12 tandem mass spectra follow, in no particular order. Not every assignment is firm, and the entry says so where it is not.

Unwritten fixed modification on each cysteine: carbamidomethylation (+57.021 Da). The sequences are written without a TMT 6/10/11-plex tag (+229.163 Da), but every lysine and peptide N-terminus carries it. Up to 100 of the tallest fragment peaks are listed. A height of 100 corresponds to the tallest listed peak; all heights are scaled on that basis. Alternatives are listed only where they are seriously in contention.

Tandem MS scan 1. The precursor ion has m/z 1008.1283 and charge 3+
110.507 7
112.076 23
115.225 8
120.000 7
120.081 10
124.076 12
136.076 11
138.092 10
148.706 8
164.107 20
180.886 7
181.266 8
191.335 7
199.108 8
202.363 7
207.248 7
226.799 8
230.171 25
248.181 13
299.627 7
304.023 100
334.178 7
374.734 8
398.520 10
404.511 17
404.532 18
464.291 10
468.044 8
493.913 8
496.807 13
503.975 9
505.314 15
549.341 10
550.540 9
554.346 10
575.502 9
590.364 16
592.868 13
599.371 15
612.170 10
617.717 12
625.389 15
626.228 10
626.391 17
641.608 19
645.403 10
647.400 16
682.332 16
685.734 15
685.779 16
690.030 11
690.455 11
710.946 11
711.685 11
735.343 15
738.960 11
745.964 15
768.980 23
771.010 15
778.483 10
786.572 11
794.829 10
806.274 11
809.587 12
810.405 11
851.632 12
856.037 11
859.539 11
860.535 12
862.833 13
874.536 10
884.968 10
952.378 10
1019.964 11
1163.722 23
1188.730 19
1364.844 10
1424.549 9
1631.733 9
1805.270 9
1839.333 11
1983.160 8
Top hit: none found

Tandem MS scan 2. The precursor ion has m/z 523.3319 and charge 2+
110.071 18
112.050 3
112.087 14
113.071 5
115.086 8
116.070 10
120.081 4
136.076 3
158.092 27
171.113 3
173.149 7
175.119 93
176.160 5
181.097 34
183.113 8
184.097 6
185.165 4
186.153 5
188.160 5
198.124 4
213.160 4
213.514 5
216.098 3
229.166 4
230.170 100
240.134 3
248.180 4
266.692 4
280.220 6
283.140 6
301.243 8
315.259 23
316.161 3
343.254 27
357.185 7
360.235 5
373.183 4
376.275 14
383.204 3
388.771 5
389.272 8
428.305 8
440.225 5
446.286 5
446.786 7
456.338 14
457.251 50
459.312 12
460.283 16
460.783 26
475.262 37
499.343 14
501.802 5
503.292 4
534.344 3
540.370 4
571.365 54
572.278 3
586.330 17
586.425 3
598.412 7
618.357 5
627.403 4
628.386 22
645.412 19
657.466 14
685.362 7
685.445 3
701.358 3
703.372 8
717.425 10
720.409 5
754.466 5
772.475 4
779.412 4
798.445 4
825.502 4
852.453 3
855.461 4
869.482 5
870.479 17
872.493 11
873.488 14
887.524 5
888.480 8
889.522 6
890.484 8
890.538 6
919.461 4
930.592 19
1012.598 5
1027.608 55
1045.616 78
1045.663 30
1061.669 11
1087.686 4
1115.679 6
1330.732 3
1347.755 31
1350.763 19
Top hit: VVAVSSVR, probability 90%
PTMs: only the fixed ones
Share of listed intensity explained: 26%
Cleavages seen: 7 of 7
Species: Homo sapiens
Identified fragments: {"immonium R-NH3": 112.087, "y1-NH3": 158.092, "y1": 175.119, "whole tag": 230.170, "a1": 301.243, "b2": 428.305, "b3": 499.343, "b4": 598.412, "y6": 618.357, "b5": 685.445, "y7": 717.425, "b6-H2O": 754.466, "b6": 772.475, "prec": 1045.663}

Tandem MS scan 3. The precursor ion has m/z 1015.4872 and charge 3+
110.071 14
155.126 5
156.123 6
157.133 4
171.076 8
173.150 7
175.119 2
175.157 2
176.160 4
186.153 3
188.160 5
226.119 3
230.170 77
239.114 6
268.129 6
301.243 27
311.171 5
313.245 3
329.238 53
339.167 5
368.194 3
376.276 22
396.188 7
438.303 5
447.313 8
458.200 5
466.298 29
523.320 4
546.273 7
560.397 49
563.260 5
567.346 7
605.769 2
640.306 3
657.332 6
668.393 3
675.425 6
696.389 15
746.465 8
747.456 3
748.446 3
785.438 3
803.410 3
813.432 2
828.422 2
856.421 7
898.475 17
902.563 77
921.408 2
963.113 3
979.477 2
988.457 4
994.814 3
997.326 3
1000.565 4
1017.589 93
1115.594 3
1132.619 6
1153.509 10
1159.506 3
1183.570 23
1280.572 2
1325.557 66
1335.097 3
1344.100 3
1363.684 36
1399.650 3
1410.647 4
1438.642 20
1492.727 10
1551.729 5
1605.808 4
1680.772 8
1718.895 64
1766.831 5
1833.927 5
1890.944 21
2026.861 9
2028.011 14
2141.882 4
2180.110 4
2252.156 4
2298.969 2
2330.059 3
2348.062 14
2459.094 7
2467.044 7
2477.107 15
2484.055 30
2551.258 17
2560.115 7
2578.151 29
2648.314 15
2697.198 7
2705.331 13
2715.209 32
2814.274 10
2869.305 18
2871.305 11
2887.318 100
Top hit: unassigned

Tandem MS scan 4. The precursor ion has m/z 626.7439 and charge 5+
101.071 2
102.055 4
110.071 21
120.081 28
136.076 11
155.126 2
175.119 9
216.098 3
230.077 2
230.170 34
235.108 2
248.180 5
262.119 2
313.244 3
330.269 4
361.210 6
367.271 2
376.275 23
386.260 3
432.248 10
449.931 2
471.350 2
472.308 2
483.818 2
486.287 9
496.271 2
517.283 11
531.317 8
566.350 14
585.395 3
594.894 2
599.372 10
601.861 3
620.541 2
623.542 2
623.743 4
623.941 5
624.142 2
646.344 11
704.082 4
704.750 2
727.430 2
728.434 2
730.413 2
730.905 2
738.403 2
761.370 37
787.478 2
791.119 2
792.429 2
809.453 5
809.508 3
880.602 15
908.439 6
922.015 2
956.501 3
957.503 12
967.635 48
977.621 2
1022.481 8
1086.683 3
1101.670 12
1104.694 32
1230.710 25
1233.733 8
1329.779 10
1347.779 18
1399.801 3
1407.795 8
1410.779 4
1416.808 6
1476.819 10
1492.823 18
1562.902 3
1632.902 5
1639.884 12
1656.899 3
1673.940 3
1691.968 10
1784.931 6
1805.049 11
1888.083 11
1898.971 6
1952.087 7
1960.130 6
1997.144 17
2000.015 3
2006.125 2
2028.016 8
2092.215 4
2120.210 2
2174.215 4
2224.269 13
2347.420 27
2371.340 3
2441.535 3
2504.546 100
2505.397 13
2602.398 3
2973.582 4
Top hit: none found

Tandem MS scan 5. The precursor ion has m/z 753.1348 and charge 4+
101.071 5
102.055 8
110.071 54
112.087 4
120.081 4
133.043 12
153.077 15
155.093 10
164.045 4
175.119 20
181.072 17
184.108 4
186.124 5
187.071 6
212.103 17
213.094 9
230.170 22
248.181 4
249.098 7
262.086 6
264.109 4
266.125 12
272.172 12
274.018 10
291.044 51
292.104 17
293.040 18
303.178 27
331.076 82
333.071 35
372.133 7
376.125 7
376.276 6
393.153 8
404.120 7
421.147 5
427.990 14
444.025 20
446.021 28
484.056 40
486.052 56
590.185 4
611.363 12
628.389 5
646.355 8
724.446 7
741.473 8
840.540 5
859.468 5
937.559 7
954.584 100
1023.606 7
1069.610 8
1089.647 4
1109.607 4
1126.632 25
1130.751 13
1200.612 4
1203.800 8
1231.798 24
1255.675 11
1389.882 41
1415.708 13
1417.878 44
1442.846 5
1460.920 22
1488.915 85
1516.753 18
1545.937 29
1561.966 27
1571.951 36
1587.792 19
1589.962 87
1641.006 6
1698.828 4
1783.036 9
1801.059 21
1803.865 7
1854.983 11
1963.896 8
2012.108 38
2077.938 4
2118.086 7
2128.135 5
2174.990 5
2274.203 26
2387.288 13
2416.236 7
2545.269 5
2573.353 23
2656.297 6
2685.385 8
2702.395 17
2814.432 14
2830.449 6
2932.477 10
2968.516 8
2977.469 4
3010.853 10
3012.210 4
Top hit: no peptide assigned

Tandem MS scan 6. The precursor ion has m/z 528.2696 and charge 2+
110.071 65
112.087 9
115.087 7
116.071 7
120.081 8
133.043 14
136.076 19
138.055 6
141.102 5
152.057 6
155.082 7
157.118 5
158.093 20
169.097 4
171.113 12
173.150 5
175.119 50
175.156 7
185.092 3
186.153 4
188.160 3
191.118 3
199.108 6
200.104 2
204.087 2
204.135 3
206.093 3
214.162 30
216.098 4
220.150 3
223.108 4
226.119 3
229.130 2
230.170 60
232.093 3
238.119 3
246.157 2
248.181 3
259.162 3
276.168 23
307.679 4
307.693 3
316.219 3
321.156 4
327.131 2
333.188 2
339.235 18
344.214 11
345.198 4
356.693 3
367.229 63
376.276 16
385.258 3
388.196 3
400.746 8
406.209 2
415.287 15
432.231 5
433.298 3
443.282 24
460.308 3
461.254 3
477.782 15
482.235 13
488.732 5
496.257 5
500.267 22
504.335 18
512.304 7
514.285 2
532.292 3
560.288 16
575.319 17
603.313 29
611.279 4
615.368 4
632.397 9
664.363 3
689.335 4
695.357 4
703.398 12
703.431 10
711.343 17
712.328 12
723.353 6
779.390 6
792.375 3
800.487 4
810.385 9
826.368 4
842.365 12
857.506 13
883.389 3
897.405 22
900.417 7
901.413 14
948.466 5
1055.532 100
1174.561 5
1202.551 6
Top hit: DSQYSAR, probability 75% or other, probability 25%
Identified fragments: {"immonium R-NH3": 112.087, "immonium Y": 136.076, "y1-NH3": 158.093, "y1": 175.119, "y2-NH3": 229.130, "whole tag": 230.170, "y2": 246.157, "y3": 333.188, "b1": 345.198, "b2": 432.231, "y4": 496.257, "a3": 532.292, "b3": 560.288, "a4": 695.357, "y6": 711.343, "b4": 723.353, "b5-H2O": 792.375, "b5": 810.385, "prec": 1055.532}

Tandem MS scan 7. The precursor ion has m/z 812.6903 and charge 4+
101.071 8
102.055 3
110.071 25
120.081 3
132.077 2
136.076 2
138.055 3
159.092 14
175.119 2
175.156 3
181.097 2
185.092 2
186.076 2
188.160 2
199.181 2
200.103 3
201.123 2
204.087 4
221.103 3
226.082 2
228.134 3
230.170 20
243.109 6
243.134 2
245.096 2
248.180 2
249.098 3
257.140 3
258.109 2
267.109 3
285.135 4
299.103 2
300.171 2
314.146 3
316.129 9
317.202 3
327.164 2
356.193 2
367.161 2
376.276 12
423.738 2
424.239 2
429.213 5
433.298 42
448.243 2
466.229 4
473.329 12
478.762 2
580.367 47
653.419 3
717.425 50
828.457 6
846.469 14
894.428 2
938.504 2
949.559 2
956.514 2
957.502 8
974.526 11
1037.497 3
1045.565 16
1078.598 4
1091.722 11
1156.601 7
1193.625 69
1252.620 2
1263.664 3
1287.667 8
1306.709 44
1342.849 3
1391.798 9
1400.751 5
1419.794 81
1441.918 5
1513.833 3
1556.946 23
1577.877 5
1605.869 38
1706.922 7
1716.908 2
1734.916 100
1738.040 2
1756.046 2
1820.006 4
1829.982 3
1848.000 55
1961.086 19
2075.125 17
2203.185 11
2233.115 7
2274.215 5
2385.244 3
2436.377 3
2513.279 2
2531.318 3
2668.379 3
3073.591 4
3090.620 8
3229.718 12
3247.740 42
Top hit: not identified

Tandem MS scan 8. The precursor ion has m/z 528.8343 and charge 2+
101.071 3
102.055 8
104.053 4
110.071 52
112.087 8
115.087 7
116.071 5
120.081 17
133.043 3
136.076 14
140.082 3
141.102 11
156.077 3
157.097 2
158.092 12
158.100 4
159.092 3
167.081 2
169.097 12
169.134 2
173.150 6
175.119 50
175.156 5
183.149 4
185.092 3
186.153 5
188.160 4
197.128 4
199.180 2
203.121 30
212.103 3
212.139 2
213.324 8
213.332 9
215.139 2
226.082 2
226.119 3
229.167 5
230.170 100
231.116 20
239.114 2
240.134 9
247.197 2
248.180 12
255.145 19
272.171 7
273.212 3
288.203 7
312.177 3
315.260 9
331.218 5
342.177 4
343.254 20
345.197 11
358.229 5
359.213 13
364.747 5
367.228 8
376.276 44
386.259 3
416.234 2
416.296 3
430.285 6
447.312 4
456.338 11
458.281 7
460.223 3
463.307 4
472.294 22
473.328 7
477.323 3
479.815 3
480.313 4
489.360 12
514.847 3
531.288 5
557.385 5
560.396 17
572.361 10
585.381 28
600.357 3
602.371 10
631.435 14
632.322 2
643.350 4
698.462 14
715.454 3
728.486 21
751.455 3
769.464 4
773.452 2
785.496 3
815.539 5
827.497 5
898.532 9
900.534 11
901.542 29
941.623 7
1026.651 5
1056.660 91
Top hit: unknown

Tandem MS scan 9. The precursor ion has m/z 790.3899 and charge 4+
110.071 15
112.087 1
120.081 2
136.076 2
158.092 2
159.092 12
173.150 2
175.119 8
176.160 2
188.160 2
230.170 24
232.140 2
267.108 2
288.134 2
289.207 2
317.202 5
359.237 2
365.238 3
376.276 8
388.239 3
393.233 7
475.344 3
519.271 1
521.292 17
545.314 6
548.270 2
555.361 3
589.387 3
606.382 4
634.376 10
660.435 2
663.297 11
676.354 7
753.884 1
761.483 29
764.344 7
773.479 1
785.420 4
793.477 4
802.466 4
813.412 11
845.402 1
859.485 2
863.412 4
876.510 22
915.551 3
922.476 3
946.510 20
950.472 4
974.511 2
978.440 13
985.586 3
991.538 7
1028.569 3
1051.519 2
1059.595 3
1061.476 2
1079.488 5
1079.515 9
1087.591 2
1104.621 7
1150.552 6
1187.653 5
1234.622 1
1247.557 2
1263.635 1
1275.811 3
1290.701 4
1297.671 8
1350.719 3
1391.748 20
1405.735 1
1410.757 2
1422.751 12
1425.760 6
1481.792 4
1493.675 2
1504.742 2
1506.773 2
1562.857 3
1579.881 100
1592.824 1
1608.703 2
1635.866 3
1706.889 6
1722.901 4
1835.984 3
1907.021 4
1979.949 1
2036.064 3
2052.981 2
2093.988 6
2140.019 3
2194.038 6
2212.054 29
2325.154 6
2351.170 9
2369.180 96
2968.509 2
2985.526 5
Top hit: unassigned

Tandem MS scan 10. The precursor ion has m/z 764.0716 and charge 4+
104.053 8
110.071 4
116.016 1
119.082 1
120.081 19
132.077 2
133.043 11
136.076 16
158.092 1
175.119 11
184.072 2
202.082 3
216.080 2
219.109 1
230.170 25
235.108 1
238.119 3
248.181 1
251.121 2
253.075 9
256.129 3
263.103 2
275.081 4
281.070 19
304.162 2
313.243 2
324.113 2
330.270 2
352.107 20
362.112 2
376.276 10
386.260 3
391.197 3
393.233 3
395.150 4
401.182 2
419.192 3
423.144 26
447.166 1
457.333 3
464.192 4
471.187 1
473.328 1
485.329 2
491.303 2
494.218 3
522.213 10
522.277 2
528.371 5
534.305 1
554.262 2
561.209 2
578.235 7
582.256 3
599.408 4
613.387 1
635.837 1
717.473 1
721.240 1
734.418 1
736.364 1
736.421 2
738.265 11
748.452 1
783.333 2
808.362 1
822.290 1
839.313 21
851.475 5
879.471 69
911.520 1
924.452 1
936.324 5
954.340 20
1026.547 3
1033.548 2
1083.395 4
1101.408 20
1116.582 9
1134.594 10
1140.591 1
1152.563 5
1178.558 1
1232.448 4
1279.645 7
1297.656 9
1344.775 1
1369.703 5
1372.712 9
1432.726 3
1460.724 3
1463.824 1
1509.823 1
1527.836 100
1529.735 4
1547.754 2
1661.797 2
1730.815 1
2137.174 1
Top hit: no reliable match

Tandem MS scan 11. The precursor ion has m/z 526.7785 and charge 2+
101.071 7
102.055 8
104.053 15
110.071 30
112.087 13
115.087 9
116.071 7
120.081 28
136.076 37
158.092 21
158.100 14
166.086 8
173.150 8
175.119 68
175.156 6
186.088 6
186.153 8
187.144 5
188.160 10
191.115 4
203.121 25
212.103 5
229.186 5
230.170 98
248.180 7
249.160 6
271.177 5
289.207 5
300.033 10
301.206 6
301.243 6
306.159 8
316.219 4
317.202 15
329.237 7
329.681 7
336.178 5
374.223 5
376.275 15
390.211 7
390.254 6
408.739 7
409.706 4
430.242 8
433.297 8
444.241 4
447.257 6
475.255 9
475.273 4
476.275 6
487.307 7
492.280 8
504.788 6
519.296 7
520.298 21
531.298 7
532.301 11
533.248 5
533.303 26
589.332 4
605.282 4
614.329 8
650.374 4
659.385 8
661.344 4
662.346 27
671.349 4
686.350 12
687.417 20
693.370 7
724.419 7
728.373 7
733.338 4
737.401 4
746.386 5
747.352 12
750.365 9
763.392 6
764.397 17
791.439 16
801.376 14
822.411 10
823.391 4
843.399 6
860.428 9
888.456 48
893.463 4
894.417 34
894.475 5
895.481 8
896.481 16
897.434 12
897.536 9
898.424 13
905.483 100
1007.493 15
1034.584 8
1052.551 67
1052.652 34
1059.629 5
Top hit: no confident match

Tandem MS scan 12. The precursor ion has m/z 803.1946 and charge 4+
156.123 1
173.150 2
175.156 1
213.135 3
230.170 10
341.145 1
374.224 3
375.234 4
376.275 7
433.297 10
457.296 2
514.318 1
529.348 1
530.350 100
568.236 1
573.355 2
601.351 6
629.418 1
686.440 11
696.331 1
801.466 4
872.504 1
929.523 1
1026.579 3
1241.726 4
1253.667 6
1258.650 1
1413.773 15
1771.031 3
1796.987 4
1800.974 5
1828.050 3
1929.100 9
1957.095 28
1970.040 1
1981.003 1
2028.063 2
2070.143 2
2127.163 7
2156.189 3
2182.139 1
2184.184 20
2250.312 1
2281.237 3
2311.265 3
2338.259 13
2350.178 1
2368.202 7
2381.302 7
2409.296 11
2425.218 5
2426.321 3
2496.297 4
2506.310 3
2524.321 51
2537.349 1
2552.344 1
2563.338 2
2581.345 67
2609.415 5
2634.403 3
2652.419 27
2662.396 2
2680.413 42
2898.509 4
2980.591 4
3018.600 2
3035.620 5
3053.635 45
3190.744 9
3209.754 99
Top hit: none found

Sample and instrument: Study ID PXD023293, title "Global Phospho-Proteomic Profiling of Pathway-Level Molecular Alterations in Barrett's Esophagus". The biological material was derived from Homo sapiens. Protease used: trypsin. Instrument of acquisition: Q Exactive HF-X. Peaks come from MaxQuant's processed lists, in which most multiply charged fragments are given as 1+.